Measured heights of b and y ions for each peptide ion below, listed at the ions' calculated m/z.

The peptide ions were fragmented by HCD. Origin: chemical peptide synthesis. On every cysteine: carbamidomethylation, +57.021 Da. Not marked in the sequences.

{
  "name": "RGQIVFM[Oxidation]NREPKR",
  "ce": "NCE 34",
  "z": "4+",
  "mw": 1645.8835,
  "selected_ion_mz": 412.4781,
  "data": [[171.598, 3, "b3²⁺"], [175.119, 31, "y1"], [200.637, 7, "y3²⁺"], [214.130, 7, "b2"], [303.214, 3, "y2"], [342.188, 100, "b3"], [365.191, 3, "y8³⁺"], [455.272, 73, "b4"], [473.748, 13, "y7²⁺"], [529.309, 4, "y4"], [547.282, 73, "y8²⁺"], [554.341, 7, "b5"], [596.816, 20, "y9²⁺"], [653.358, 1, "y10²⁺"]]
}

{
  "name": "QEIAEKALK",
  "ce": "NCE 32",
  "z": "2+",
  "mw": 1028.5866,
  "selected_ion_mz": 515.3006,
  "data": [[147.113, 87, "y1"], [258.108, 32, "b2"], [260.197, 36, "y2"], [330.208, 11, "y6²⁺"], [331.234, 31, "y3"], [371.193, 7, "b3"], [386.750, 18, "y7²⁺"], [459.329, 24, "y4"], [588.372, 33, "y5"], [659.409, 100, "y6"], [770.404, 12, "b7"], [772.493, 67, "y7"], [883.488, 9, "b8"]]
}

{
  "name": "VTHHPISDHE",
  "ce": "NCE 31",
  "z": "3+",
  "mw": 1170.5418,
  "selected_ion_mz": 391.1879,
  "data": [[148.060, 13, "y1"], [201.123, 8, "b2"], [285.119, 29, "y2"], [338.182, 11, "b3"], [349.161, 24, "y6²⁺"], [400.146, 9, "y3"], [417.691, 15, "y7²⁺"], [486.220, 7, "y8²⁺"], [487.178, 38, "y4"], [536.744, 19, "y9²⁺"], [600.262, 16, "y5"], [697.315, 100, "y6"], [834.374, 27, "y7"]]
}

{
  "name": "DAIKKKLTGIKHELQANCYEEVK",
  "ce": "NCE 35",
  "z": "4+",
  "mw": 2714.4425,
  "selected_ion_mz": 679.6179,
  "data": [[147.113, 100, "y1"], [187.071, 47, "b2"], [246.181, 81, "y2"], [300.155, 17, "b3"], [342.724, 14, "b6²⁺"], [375.224, 30, "y3"], [399.266, 21, "b7²⁺"], [414.184, 12, "y6²⁺"], [449.790, 13, "b8²⁺"], [488.296, 12, "b13³⁺"], [504.266, 53, "y4"], [525.991, 32, "b14³⁺"], [534.842, 7, "b10²⁺"], [556.345, 16, "b5"], [568.677, 19, "b15³⁺"], [592.356, 17, "b16³⁺"], [598.890, 8, "b11²⁺"], [630.370, 20, "b17³⁺"], [667.330, 61, "y5"], [683.714, 13, "b18³⁺"], [731.941, 32, "b13²⁺"], [788.483, 42, "b14²⁺"], [827.360, 58, "y6"], [852.512, 26, "b15²⁺"], [888.031, 22, "b16²⁺"], [941.403, 47, "y7"], [945.052, 21, "b17²⁺"], [1012.440, 51, "y8"], [1068.678, 10, "b10"], [1140.499, 13, "y9"], [1253.583, 9, "y10"]]
}

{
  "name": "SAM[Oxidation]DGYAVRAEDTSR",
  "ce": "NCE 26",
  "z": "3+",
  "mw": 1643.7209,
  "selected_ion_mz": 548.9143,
  "data": [[159.076, 23, "b2"], [175.119, 2, "y1"], [306.112, 7, "b3"], [363.199, 8, "y3"], [417.707, 6, "y7²⁺"], [421.139, 4, "b4"], [467.241, 10, "y8²⁺"], [478.226, 2, "y4"], [502.760, 23, "y9²⁺"], [584.291, 14, "y10²⁺"], [612.802, 49, "y11²⁺"], [670.315, 100, "y12²⁺"], [678.305, 2, "y6"], [743.833, 85, "y13²⁺"], [779.352, 3, "y14²⁺"]]
}

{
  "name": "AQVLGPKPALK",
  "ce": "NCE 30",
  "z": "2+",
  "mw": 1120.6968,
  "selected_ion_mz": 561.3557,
  "data": [[147.113, 19, "y1"], [200.103, 100, "b2"], [260.197, 4, "y2"], [299.171, 55, "b3"], [355.732, 4, "y7²⁺"], [412.274, 15, "y8²⁺"], [428.287, 27, "y4"], [461.808, 25, "y9²⁺"], [469.277, 4, "b5"], [525.837, 7, "y10²⁺"], [556.382, 3, "y5"], [653.434, 22, "y6"], [710.456, 68, "y7"], [823.540, 62, "y8"], [862.515, 3, "b9"], [922.608, 48, "y9"], [975.599, 6, "b10"]]
}

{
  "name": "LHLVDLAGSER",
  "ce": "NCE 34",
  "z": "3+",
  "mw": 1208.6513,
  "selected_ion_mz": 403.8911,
  "data": [[175.119, 22, "y1"], [196.100, 2, "y3²⁺"], [251.150, 47, "b2"], [304.162, 8, "y2"], [364.234, 29, "b3"], [391.194, 12, "y3"], [448.215, 100, "y4"], [463.303, 7, "b4"], [519.252, 35, "y5"], [578.330, 43, "b5"], [632.336, 2, "y6"], [691.414, 13, "b6"]]
}

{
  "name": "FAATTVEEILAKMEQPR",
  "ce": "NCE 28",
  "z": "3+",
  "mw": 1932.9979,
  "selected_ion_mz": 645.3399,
  "data": [[175.119, 4, "y1"], [219.113, 43, "b2"], [272.172, 4, "y2"], [290.150, 13, "b3"], [391.198, 4, "b4"], [400.230, 2, "y3"], [430.226, 1, "y7²⁺"], [529.273, 2, "y4"], [543.310, 3, "y9²⁺"], [607.832, 4, "y10²⁺"], [660.313, 11, "y5"], [672.353, 13, "y11²⁺"], [721.887, 17, "y12²⁺"], [772.411, 37, "y13²⁺"], [788.408, 9, "y6"], [822.935, 46, "y14²⁺"], [858.453, 100, "y15²⁺"], [859.445, 45, "y7"], [893.972, 28, "y16²⁺"], [972.530, 7, "y8"], [1085.614, 8, "y9"], [1343.699, 1, "y11"]]
}

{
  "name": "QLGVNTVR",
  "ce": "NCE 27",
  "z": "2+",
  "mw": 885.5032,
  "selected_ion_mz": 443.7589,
  "data": [[175.119, 11, "y1"], [242.150, 8, "b2"], [245.143, 2, "y4²⁺"], [274.187, 7, "y2"], [294.677, 1, "y5²⁺"], [299.171, 2, "b3"], [375.235, 16, "y3"], [489.278, 81, "y4"], [588.346, 8, "y5"], [645.368, 100, "y6"], [758.452, 10, "y7"]]
}

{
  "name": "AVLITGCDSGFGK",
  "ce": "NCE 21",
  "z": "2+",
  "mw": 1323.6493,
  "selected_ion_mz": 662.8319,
  "data": [[147.113, 2, "y1"], [171.113, 27, "b2"], [204.134, 8, "y2"], [284.197, 73, "b3"], [351.203, 2, "y3"], [397.281, 30, "b4"], [408.224, 3, "y4"], [464.695, 5, "y9²⁺"], [495.256, 4, "y5"], [498.329, 20, "b5"], [521.237, 13, "y10²⁺"], [555.350, 2, "b6"], [577.779, 49, "y11²⁺"], [610.283, 4, "y6"], [627.313, 2, "y12²⁺"], [715.381, 1, "b7"], [770.314, 9, "y7"], [827.335, 52, "y8"], [917.440, 1, "b9"], [928.383, 100, "y9"], [1041.467, 36, "y10"], [1121.530, 3, "b11"], [1154.551, 16, "y11"]]
}

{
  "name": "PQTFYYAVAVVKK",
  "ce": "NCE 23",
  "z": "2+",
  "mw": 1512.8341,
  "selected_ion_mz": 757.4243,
  "data": [[147.113, 11, "y1"], [226.119, 100, "b2"], [275.208, 22, "y2"], [327.166, 42, "b3"], [374.276, 17, "y3"], [473.345, 8, "y4"], [474.235, 19, "b4"], [544.382, 15, "y5"], [637.298, 16, "b5"], [643.450, 11, "y6"], [644.869, 8, "y11²⁺"], [708.898, 28, "y12²⁺"], [714.487, 19, "y7"], [800.361, 9, "b6"], [871.398, 7, "b7"], [877.551, 34, "y8"], [970.467, 9, "b8"], [1040.614, 32, "y9"], [1140.572, 12, "b10"], [1187.682, 31, "y10"], [1239.641, 10, "b11"], [1288.730, 83, "y11"], [1367.736, 3, "b12"], [1416.789, 4, "y12"]]
}

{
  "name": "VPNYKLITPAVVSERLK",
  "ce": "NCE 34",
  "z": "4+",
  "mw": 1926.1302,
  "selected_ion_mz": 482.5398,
  "data": [[147.113, 10, "y1"], [197.128, 7, "b2"], [208.653, 1, "y3²⁺"], [260.197, 6, "y2"], [311.171, 2, "b3"], [316.690, 9, "y5²⁺"], [333.538, 23, "y9³⁺"], [358.211, 2, "b6²⁺"], [366.224, 21, "y6²⁺"], [415.758, 16, "y7²⁺"], [416.298, 6, "y3"], [451.277, 16, "y8²⁺"], [465.276, 4, "b8²⁺"], [485.308, 2, "y13³⁺"], [499.803, 100, "y9²⁺"], [513.803, 2, "b9²⁺"], [539.663, 1, "y14³⁺"], [545.341, 13, "y4"], [549.321, 15, "b10²⁺"], [550.327, 27, "y10²⁺"], [577.677, 5, "y15³⁺"], [598.856, 2, "b11²⁺"], [602.330, 4, "b5"], [606.869, 4, "y11²⁺"], [610.028, 20, "y16³⁺"], [632.373, 93, "y5"], [663.411, 5, "y12²⁺"], [715.414, 6, "b6"], [727.459, 5, "y13²⁺"], [731.441, 63, "y6"], [808.990, 2, "y14²⁺"], [828.498, 2, "b7"], [830.509, 32, "y7"], [901.547, 15, "y8"], [929.545, 2, "b8"], [998.599, 20, "y9"], [1097.635, 5, "b10"], [1099.647, 4, "y10"], [1212.731, 1, "y11"]]
}

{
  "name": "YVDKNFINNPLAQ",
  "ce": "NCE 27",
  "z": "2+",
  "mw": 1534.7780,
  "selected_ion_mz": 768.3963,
  "data": [[147.076, 35, "y1"], [218.114, 46, "y2"], [263.139, 28, "b2"], [331.198, 4, "y3"], [378.166, 10, "b3"], [428.250, 71, "y4"], [497.753, 7, "b8²⁺"], [506.261, 7, "b4"], [542.293, 11, "y5"], [554.775, 100, "b9²⁺"], [603.301, 72, "b10²⁺"], [620.304, 16, "b5"], [637.330, 23, "y11²⁺"], [656.336, 7, "y6"], [659.843, 25, "b11²⁺"], [695.362, 17, "b12²⁺"], [767.372, 26, "b6"], [769.420, 4, "y7"], [880.456, 34, "b7"], [916.489, 2, "y8"], [994.499, 24, "b8"], [1030.532, 2, "y9"], [1108.542, 94, "b9"], [1158.627, 3, "y10"], [1205.595, 5, "b10"], [1273.654, 14, "y11"], [1318.679, 19, "b11"], [1372.722, 6, "y12"], [1389.716, 14, "b12"]]
}

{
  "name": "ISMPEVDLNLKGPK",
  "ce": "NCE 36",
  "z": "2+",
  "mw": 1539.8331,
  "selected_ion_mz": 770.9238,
  "data": [[147.113, 9, "y1"], [201.123, 63, "b2"], [244.166, 18, "y2"], [301.187, 66, "y3"], [385.250, 4, "y7²⁺"], [429.217, 4, "b4"], [429.282, 43, "y4"], [442.764, 5, "y8²⁺"], [492.298, 10, "y9²⁺"], [542.366, 23, "y5"], [556.819, 9, "y10²⁺"], [605.346, 94, "y11²⁺"], [656.409, 31, "y6"], [670.866, 5, "y12²⁺"], [714.382, 2, "y13²⁺"], [769.493, 55, "y7"], [884.520, 90, "y8"], [983.588, 100, "y9"], [1112.631, 50, "y10"], [1209.684, 93, "y11"], [1340.724, 5, "y12"], [1427.756, 2, "y13"]]
}